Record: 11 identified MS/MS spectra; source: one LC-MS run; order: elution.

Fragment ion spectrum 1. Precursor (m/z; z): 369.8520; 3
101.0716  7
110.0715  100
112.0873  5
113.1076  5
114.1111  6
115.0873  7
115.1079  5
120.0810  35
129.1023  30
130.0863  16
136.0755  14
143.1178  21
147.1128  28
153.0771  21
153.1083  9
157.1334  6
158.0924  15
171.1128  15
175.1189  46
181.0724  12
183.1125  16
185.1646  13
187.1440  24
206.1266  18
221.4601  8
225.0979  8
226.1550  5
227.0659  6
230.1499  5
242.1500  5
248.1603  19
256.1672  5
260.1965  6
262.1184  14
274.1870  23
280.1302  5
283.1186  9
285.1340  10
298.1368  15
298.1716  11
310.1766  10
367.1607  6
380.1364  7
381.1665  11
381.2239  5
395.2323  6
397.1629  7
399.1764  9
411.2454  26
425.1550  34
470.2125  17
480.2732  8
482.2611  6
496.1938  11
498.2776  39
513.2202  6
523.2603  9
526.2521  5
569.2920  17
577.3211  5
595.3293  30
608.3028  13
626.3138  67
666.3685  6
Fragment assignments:
175.12,y1 +R
274.19,y2 +V
411.25,y3 +H
206.13,y3 2+
498.28,y4 +S
595.33,y5 +P
298.17,y5 2+
666.37,y6 +A
181.07,b1 +(+43.01)-H
513.22,b4 +FNA
158.09,y1-NH3
577.32,y5-H2O
425.16,b3-NH3
496.19,b4-NH3
153.08,a1
225.10,int SH
262.12,int FN
110.07,H immonium
112.09,R-NH3 immonium
120.08,F immonium
Call: (+43.01)-HFNAPSHVR - very strong, 99%
PTMs: carbamylation on the N-terminus; Molecular formula: C48H70N18O13; Organism: Homo sapiens; Stretches of unproven order: F2-N3

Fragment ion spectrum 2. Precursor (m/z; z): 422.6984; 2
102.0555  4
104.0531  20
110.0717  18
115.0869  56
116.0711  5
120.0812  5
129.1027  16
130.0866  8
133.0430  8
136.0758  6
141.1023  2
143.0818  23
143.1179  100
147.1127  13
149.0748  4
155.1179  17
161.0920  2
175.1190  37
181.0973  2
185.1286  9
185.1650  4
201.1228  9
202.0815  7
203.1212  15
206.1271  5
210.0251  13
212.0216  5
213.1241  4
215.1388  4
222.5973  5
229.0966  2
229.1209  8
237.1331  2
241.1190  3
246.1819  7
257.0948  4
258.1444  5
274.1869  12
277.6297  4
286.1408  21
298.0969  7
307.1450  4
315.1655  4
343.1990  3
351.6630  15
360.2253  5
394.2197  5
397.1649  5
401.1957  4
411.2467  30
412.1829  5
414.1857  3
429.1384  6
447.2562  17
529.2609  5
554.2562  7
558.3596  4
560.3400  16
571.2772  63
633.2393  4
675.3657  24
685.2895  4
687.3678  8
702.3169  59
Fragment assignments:
175.12,y1 +R
274.19,y2 +V
411.25,y3 +H
571.28,y4 +C(+57.02)
286.14,y4 2+
702.32,y5 +M
351.66,y5 2+
143.08,b1 +(+43.01)-V
394.22,y3-NH3
554.26,y4-NH3
277.63,y4-NH3 2+
685.29,y5-NH3
115.09,a1
414.19,parent-NH3 2+
237.13,int HV
298.10,int C(+57.02)H
397.16,int C(+57.02)HV
429.14,int MC(+57.02)H
104.05,M immonium
110.07,H immonium
133.04,C(cam) immonium
Call: (+43.01)-VMC(+57.02)HVR - very strong, 99%
PTMs: carbamylation on the N-terminus and carbamidomethylation on C3; Molecular formula: C33H57N13O9S2; Organism: Homo sapiens; Stretches of unproven order: none

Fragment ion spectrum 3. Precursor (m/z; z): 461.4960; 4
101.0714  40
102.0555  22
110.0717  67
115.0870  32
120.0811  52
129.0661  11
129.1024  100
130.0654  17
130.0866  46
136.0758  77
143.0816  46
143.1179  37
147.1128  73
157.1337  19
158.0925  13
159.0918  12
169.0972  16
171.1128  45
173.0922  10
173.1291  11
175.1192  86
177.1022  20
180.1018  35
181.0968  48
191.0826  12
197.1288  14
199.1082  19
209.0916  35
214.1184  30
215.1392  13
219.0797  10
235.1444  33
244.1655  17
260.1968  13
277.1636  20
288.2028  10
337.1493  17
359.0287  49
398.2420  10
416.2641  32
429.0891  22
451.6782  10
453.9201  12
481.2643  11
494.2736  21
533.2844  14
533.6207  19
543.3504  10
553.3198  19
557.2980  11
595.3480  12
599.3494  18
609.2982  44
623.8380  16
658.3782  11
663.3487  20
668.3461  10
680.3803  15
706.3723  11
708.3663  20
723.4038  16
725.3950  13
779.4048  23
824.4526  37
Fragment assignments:
175.12,y1 +R
416.26,y4 +GLA
553.32,y5 +H
277.16,y5 2+
668.35,y6 +D
481.26,y9 2+ +PPV
623.84,y11 2+ +ER
680.38,y12 2+ +L
453.92,y12 3+
158.09,y1-NH3
209.09,b2-H2O
337.15,b3-H2O
102.06,a1
199.11,a2
101.07,Q immonium
110.07,H immonium
Call: EPQGALERPPVDHGLAR via the M+1 peak - strong, 90%
PTMs: none; Molecular formula: C79H128N26O25; Organism: Homo sapiens; Stretches of unproven order: E1-A5, E7-R8, P9-V11, G14-A16

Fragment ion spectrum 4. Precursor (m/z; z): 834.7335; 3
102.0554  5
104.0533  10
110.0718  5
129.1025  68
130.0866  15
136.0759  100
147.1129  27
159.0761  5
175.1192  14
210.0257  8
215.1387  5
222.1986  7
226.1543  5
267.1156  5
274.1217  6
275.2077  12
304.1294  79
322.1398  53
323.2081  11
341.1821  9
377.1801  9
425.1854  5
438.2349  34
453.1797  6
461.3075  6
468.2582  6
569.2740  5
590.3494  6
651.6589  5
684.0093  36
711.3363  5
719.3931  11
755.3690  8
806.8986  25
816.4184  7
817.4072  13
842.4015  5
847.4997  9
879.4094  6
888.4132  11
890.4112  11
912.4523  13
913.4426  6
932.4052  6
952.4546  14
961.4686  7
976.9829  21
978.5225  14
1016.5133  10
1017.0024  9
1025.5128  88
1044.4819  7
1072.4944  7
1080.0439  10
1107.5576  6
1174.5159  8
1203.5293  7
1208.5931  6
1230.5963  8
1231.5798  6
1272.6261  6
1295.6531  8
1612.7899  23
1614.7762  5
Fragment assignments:
147.11,y1 +K
275.21,y2 +K
461.31,y4 +SV
590.35,y5 +E
719.39,y6 +E
978.52,y8 +MK
1295.65,y11 +STE
1612.79,y14 +PGY
806.90,y14 2+
976.98,y17 2+ +PKD
1025.51,y18 2+ +P
159.08,b2 +AS
322.14,b3 +Y
453.18,b4 +M
890.41,b8
1044.48,b10 +PG
129.10,y1-H2O
130.09,y1-NH3
1016.51,y18-H2O 2+
1017.00,y18-NH3 2+
304.13,b3-H2O
425.19,a4
226.15,int PK
323.21,int PPK
341.18,int PKD
438.23,int PPKD
102.06,E immonium
104.05,M immonium
136.08,Y immonium
Call: ASYMPPKDPGYSTEMKEESVKK - very strong, 99%
PTMs: none; Molecular formula: C109H172N26O37S2; Organism: Homo sapiens; Stretches of unproven order: A1-S2, P6-D8, P9-G10, S12-E14, M15-K16, S19-V20

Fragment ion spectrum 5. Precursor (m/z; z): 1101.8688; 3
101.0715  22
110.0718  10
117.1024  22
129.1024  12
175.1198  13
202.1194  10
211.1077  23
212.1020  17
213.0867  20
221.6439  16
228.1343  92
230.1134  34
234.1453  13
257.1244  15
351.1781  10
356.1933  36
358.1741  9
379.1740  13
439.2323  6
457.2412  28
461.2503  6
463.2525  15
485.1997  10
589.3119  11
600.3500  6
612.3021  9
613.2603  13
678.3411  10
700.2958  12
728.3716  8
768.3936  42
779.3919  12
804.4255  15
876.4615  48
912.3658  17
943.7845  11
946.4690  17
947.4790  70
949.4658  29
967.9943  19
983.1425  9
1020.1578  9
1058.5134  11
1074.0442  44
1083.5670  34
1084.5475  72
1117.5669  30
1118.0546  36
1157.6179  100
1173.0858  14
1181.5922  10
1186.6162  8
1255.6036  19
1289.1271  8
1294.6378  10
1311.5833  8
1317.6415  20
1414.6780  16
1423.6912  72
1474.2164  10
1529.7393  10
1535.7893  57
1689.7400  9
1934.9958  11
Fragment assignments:
234.15,y2 +SK
463.25,y5 +GTA
678.34,y7 +SQ
779.39,y8 +T
947.48,y10 +PA
1157.62,y12 +PL
1535.79,y16
768.39,y16 2+
1935.00,y20
967.99,y20 2+
1074.04,y22 2+ +PD
1117.57,y23 2+ +S
1181.59,y24 2+ +Q
1289.13,y26 2+ +SQ
1317.64,y27 2+ +G
1423.69,y29 2+ +PD
1474.22,y30 2+ +T
983.14,y30 3+
228.13,b2 +VQ
356.19,b3 +Q
457.24,b4 +T
129.10,y1-H2O
1173.09,y24-NH3 2+
1414.68,y29-H2O 2+
1529.74,y31-NH3 2+
211.11,b2-NH3
439.23,b4-H2O
202.12,int QT-CO
212.10,int QT-H2O
213.09,int PD
230.11,int QT
257.12,int QQ
358.17,int QQT
379.17,int PSGH
485.20,int PDGSQ
589.31,int PSGHPL
612.30,int PDGTQL
613.26,int PDGSQQ
101.07,Q immonium
110.07,H immonium
Call: VQQTPDGSQQSPDGTQLPSGHPLPATSQGTASK via the M+1 peak - strong, 90%
PTMs: none; Molecular formula: C137H220N42O53; Organism: Homo sapiens; Stretches of unproven order: V1-Q2, P5-D6, S8-Q9, P12-D13, G14-L17, P18-H21, P22-L23, P24-A25, S27-Q28, G29-A31, S32-K33

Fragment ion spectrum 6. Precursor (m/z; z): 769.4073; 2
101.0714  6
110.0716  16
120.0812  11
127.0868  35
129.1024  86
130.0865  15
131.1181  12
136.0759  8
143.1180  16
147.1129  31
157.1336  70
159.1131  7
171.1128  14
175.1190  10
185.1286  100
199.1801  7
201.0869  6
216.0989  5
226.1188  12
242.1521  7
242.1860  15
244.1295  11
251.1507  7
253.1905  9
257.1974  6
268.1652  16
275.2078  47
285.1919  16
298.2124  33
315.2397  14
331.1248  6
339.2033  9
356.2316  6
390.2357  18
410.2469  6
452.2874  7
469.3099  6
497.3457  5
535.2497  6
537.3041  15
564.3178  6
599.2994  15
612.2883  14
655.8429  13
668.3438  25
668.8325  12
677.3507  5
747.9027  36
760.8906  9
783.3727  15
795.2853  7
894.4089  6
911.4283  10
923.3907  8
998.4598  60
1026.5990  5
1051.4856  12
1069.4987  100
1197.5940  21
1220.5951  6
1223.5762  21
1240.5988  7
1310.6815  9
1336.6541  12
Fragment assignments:
147.11,y1 +K
275.21,y2 +K
390.24,y3 +D
537.30,y4 +F
668.34,y5 +M
783.37,y6 +D
911.43,y7 +Q
998.46,y8 +S
1069.50,y9 +A
535.25,y9 2+
1197.59,y10 +K
599.30,y10 2+
1310.68,y11 +L
655.84,y11 2+
469.31,b4
129.10,y1-H2O
130.09,y1-NH3
257.20,y2-H2O
894.41,y7-NH3
1051.49,y9-H2O
452.29,b4-NH3
760.89,parent-NH3 2+
331.12,int SQD
101.07,Q immonium
120.08,F immonium
Call: (+43.01)-ALLKASQDMFDKK - very strong, 98%
PTMs: carbamylation on the N-terminus; Molecular formula: C67H112N18O21S; Organism: Homo sapiens; Stretches of unproven order: A1-L2

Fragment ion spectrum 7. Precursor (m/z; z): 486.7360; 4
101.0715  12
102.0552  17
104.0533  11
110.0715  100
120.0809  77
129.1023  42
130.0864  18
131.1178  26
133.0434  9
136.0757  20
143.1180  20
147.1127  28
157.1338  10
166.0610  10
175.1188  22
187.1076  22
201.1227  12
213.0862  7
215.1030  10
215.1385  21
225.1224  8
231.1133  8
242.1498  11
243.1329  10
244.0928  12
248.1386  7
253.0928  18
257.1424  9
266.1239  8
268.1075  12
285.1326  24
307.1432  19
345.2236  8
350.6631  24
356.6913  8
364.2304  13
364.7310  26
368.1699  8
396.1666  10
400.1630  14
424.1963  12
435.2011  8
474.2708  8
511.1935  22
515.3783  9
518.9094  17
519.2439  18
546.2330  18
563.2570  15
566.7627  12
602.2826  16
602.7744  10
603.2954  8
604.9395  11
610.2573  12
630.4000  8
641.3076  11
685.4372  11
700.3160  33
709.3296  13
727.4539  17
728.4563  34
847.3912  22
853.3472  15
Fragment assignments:
147.11,y1 +K
307.14,y2 +C(+57.02)
435.20,y3 +Q
563.26,y4 +Q
700.32,y5 +H
350.66,y5 2+
847.39,y6 +F
424.20,y6 2+
566.76,y9 2+ +GDI
602.28,y10 2+ +A
709.33,y12 2+ +DV
518.91,y13 3+ +H
242.15,b2 +LQ
641.31,b5 +FHD
129.10,y1-H2O
130.09,y1-NH3
546.23,y4-NH3
225.12,b2-NH3
187.11,int DV-CO
215.10,int DV
244.09,int AGD
253.09,int HD
266.12,int HQ
285.13,int FH
400.16,int FHD
101.07,Q immonium
110.07,H immonium
120.08,F immonium
133.04,C(cam) immonium
519.24,y13 3+ isotope
Call: LQFHDVAGDIFHQQC(+57.02)K via the M+1 peak - strong, 90%
PTMs: carbamidomethylation on C15; Molecular formula: C86H127N25O25S; Organism: Homo sapiens; Stretches of unproven order: L1-Q2, G8-I10

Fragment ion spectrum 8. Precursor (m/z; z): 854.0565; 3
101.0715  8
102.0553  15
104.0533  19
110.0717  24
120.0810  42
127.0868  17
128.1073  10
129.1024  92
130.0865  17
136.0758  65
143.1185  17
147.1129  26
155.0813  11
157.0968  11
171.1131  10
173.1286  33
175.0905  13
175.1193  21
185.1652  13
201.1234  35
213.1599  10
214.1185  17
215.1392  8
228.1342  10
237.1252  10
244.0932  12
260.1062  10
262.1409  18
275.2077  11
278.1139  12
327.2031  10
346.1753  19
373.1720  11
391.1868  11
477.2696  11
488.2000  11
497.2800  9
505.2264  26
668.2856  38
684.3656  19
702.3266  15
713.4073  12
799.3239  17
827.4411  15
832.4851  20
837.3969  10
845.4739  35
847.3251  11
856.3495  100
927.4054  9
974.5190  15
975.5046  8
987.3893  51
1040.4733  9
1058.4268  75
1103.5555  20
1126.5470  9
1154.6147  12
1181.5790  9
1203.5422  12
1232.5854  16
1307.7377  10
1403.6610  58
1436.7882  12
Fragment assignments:
147.11,y1 +K
262.14,y2 +D
391.19,y3 +Q(+0.98)
505.23,y4 +N
668.29,y5 +Y
799.32,y6 +M
856.35,y7 +G
987.39,y8 +M
1058.43,y9 +A
201.12,b2 +VT
477.27,b4 +YL
713.41,b6 +VH
827.44,b7 +N
974.52,b8 +F
1103.56,b9 +E
1232.59,b10 +E
1403.66,b13 +GGG
702.33,b13 2+
129.10,y1-H2O
130.09,y1-NH3
373.17,y3-H2O
488.20,y4-NH3
346.18,b3-H2O
173.13,a2
143.12,int VA-CO
157.10,int GV
171.11,int VA
185.17,int LV-CO
213.16,int LV
214.12,int GGV
228.13,int GVA
244.09,int NQ(+0.98)
260.11,int AMG
278.11,int YN
102.06,E immonium
104.05,M immonium
110.07,H immonium
120.08,F immonium
136.08,Y immonium
Call: VTYLVHNFEEGGGVAMGMYNQ(+0.98)DK - strong, 90%; alternatively VTYLVHNFEEGGGVAMGMYN(+0.98)QDK - very weak, 10%
Positional isomers that this scan does not fully resolve.
PTMs: deamidation on Q21; Molecular formula: C112H166N28O37S2; Organism: Homo sapiens; Stretches of unproven order: V1-T2, Y3-L4, V5-H6

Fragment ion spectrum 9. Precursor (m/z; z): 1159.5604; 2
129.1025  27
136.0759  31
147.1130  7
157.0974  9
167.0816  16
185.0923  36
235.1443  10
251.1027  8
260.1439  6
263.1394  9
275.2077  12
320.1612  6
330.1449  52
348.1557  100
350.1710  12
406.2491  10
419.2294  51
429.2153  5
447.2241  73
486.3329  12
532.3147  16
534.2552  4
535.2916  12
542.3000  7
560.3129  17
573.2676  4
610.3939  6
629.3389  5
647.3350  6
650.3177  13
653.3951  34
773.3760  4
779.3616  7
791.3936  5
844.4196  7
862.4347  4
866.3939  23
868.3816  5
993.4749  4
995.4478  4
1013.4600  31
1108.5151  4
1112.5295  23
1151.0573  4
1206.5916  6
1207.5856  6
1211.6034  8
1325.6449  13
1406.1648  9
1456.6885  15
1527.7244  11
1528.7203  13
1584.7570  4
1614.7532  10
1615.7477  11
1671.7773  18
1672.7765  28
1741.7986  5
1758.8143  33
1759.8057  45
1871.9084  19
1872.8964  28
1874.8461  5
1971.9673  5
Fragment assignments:
147.11,y1 +K
275.21,y2 +K
406.25,y3 +M
535.29,y4 +E
650.32,y5 +D
779.36,y6 +E
866.39,y7 +S
1013.46,y8 +F
1112.53,y9 +V
1211.60,y10 +V
1325.64,y11 +N
1456.69,y12 +M
1527.72,y13 +A
1614.75,y14 +S
1671.78,y15 +G
1758.81,y16 +S
1871.91,y17 +L
185.09,b2 +PS
348.16,b3 +Y
447.22,b4 +V
560.31,b5 +L
647.34,b6 +S
791.39,b8 +GS
862.43,b9 +A
993.47,b10 +M
1206.59,b12 +NV
129.10,y1-H2O
995.45,y8-H2O
1741.80,y16-NH3
167.08,b2-H2O
330.14,b3-H2O
429.22,b4-H2O
542.30,b5-H2O
773.38,b8-H2O
844.42,b9-H2O
157.10,a2
320.16,a3
419.23,a4
532.31,a5
1151.06,parent-NH3 2+
235.14,int YV-CO
251.10,int SY
260.14,int MK
263.14,int YV
350.17,int SYV
136.08,Y immonium
1207.59,b12 isotope
1528.72,y13 isotope
1615.75,y14 isotope
1672.78,y15 isotope
1759.81,y16 isotope
1872.90,y17 isotope
Call: PSYVLSGSAMNVVFSEDEMKK - very strong, 99%
PTMs: none; Molecular formula: C101H160N24O34S2; Organism: Homo sapiens; Stretches of unproven order: P1-S2

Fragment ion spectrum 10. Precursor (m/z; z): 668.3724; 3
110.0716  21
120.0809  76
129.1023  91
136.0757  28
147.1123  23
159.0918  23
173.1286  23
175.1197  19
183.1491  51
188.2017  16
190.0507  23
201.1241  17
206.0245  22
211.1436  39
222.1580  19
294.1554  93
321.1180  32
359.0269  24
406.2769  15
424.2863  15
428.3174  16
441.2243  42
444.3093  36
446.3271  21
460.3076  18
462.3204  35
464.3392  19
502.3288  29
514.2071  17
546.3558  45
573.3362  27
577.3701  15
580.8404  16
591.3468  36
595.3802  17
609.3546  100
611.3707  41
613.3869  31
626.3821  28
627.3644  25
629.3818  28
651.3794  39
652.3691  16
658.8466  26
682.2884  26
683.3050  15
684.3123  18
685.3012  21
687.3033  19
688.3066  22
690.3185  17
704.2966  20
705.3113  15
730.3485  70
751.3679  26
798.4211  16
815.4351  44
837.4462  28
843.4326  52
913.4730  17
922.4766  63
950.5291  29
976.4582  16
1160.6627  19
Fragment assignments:
147.11,y1 +K
837.45,y7
950.53,y8 +L
1160.66,y10 +PL
580.84,y10 2+
730.35,b7
843.43,b8 +I
129.10,y1-H2O
922.48,b9-H2O
815.44,a8
120.08,F immonium
Call: (+43.01)-RTAVDSGIPLLTNFQVTK - strong, 90%
PTMs: carbamylation on the N-terminus; Molecular formula: C88H147N25O28; Organism: Homo sapiens; Stretches of unproven order: R1-G7, P9-L10, T12-T17

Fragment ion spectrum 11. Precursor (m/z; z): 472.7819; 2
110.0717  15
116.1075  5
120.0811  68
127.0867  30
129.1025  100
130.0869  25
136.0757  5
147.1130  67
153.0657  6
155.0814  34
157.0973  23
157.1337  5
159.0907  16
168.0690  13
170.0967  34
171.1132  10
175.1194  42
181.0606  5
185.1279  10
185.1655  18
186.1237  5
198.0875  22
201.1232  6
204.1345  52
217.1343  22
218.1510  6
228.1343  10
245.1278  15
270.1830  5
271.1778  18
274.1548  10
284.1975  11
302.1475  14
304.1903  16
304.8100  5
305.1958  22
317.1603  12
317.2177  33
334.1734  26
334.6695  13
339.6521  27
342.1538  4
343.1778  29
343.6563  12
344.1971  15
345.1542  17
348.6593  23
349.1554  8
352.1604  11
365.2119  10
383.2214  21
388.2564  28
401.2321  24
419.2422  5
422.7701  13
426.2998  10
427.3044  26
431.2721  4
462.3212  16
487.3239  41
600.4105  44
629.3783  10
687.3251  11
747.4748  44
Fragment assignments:
147.11,y1 +K
204.13,y2 +G
317.22,y3 +L
388.26,y4 +A
487.32,y5 +V
600.41,y6 +L
747.47,y7 +F
422.77,y8 2+ +P
198.09,b2 +(+43.01)-GP
345.15,b3 +F
129.10,y1-H2O
130.09,y1-NH3
186.12,y2-H2O
317.16,a3
284.20,int LVA
120.08,F immonium
Call: (+43.01)-GPFLVALGK - very strong, 99%
PTMs: carbamylation on the N-terminus; Molecular formula: C45H73N11O11; Organism: Homo sapiens; Stretches of unproven order: none

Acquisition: Sample species: Homo sapiens. The sample: material: liver tissue; method: LC-MS/MS, Q Exactive HF. Cleavage enzyme: trypsin. Fragmentation technique: HCD.